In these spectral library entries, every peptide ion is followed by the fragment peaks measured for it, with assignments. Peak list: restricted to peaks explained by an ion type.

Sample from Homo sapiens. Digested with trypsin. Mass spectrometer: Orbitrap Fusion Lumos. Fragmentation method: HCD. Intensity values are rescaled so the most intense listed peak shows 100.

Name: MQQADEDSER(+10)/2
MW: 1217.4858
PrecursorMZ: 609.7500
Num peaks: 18
185.126 12 y1
243.079 17 b2-NH3
257.125 4 int. QQ
260.106 44 b2
371.139 4 b3-NH3
388.164 10 b3
401.201 26 y3
471.196 8 y8-H2O^2+
516.229 15 y4
535.226 16 y9-H2O^2+
645.272 29 y5
760.301 37 y6
831.338 65 y7
941.383 22 y8-H2O
942.373 39 y8-NH3
959.396 100 y8
1070.431 26 y9-NH3
1087.466 6 y9
Assignment confidence: firm, 99%

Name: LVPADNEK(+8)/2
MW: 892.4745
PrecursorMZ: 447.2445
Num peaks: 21
137.116 13 y1-H2O
141.102 8 int. PA-CO
155.127 13 y1
169.097 7 int. PA
185.165 78 a2
213.160 16 b2
266.160 3 y2-H2O
284.125 8 int. PAD
284.169 4 y2
341.169 100 y6^2+
381.187 4 y3-NH3
398.166 6 int. PADN
398.214 13 y3
438.241 4 prec-H2O^2+
496.215 5 y4-NH3
513.241 24 y4
527.211 13 int. PADNE
584.279 52 y5
663.320 5 y6-H2O
664.309 8 y6-NH3
681.331 96 y6
Assignment confidence: firm, 99%

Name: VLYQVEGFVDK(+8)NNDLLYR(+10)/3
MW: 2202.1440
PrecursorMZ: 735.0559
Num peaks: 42
120.081 27 imm(F)
136.076 100 imm(Y)
185.128 23 y1
185.165 94 a2
205.098 12 int. GF
213.160 54 b2
228.134 9 int. QV
292.130 67 int. YQ
334.141 11 int. EGF
348.192 11 y2
391.200 14 int. YQV
405.215 19 int. LYQ
433.209 10 int. VEGF
461.276 12 y3
504.281 12 b4
527.297 9 y8^2+
574.361 39 y4
584.811 12 y9^2+
634.343 9 y10^2+
689.383 9 y5
707.879 9 y11^2+
791.904 19 y13-H2O^2+
792.402 26 y13-NH3^2+
800.911 62 y13^2+
803.431 21 y6
841.932 9 y14-NH3^2+
850.444 97 y14^2+
905.466 18 y15-H2O^2+
905.964 55 y15-NH3^2+
914.472 37 y15^2+
917.471 44 y7
987.497 11 y16-NH3^2+
996.006 89 y16^2+
1052.552 19 y17^2+
1053.576 45 y8
1151.571 9 y9-NH3
1168.609 60 y9
1267.674 32 y10
1414.746 10 y11
1471.766 29 y12
1600.804 21 y13
1699.868 10 y14
Assignment confidence: firm, 99%